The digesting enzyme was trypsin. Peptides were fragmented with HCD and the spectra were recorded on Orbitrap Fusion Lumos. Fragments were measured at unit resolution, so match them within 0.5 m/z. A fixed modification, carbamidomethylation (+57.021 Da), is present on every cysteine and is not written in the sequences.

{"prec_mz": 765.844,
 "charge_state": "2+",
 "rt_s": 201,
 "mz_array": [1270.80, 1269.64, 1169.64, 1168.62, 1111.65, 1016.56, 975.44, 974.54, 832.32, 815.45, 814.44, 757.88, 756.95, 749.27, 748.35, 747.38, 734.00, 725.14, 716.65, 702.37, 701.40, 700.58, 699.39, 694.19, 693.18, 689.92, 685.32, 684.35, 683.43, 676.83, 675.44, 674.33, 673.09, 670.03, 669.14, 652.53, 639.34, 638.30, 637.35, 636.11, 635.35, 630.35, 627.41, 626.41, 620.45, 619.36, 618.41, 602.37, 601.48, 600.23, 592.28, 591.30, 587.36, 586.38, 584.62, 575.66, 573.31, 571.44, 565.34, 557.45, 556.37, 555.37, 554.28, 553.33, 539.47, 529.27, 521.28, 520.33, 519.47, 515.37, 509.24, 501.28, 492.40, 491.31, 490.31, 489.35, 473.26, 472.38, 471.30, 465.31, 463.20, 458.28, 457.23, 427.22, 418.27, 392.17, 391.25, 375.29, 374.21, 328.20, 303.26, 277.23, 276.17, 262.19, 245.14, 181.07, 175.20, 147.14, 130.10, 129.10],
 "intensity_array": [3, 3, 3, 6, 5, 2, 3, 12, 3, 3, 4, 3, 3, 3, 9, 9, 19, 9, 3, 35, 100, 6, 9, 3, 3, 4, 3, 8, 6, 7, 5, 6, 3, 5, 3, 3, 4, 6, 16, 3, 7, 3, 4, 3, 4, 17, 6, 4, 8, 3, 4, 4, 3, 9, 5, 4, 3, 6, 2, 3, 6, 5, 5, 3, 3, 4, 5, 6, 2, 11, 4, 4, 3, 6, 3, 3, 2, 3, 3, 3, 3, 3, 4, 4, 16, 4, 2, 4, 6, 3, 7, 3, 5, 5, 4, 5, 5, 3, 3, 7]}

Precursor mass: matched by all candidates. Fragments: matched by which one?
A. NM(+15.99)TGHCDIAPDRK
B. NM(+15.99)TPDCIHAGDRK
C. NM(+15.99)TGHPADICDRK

A
Looking at matched b and y ions, we get 20 for A, 12 for B and 14 for C.

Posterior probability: 0.99
Ion assignments:
* 129.10 = y1-H2O
* 147.14 = y1
* 245.14 = b2-NH3
* 262.19 = b2
* 303.26 = y2
* 392.17 = a4
* 418.27 = y3
* 515.37 = y4
* 529.27 = a5
* 586.38 = y5
* 587.36 = y5 13C
* 699.39 = y6
* 832.32 = b7
* 974.54 = y8
* 975.44 = y8 13C
* 1016.56 = b9
* 1111.65 = y9
* 1168.62 = y10
* 1169.64 = y10 13C
* 1269.64 = y11
* 1270.80 = y11 13C